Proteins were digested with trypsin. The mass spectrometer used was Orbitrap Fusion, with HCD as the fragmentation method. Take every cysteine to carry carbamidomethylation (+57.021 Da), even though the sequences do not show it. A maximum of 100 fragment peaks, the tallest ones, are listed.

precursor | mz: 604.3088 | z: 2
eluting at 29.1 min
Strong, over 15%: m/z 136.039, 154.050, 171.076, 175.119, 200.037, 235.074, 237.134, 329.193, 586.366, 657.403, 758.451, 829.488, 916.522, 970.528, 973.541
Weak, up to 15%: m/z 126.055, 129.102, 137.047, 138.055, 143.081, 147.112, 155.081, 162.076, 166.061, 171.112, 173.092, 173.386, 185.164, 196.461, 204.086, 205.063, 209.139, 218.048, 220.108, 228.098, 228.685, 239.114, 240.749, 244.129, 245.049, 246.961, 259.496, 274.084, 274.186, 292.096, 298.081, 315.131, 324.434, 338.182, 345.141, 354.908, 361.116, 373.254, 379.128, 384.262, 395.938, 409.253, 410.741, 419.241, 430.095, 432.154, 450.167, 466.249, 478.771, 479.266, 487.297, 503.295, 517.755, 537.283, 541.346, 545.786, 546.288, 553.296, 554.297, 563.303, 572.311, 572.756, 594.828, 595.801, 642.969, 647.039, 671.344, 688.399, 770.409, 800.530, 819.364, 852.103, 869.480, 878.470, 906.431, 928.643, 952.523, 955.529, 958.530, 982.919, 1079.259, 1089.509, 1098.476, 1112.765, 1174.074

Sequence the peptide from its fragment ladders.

From precursor m/z 604.3088 and charge 2+, the neutral mass comes to 1206.603 Da.

The y ladder begins at 19.018 (water plus a proton) and is read from the C-terminus:
y1 175.119: +156.101 = R
y2 274.186: +99.067 = V
y3 373.254: +99.068 = V
y4 487.297: +114.043 = N
y5 586.366: +99.069 = V
y6 657.403: +71.037 = A
y7 758.451: +101.048 = T
y8 829.488: +71.037 = A
y9 916.522: +87.034 = S
y10 973.541: +57.019 = G
From the end of the y ladder to the whole peptide (MH+): 234.07 = a gap, perhaps M(+15.99) + S

b series (read from the N-terminus; start 1.007, a proton):
b2 235.074: +234.067 = a gap, perhaps M(+15.99) + S
b3 292.096: +57.022 = G
b4 379.128: +87.032 = S
b5 450.167: +71.039 = A

From these steps alone: {234.067}GSATAVNVVR.

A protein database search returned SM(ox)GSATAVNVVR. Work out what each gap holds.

SM(ox) accounts for the 234.067 gap (calc. 234.067).
The peptide's calculated mass is 1206.603 Da.

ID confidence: 0.99
Peak labels: {"y1": 175.119, "y2": 274.186, "y3": 373.254, "y4": 487.297, "y5": 586.366, "y6": 657.403, "y7": 758.451, "y8": 829.488, "y9": 916.522, "y10": 973.541, "b2": 235.074, "b3": 292.096, "b4": 379.128, "b5": 450.167, "y10-H2O": 955.529, "b2-CH4SO": 171.076, "b3-CH4SO": 228.098, "b3-H2O": 274.084, "b4-CH4SO": 315.131, "b4-H2O": 361.116, "b5-H2O": 432.154, "p-CH4SO 2+": 572.311, "int(AT-H2O)": 155.081, "int(AV)": 171.112, "int(AT)": 173.092, "int(M(ox)G)": 205.063, "int(ATA)": 244.129}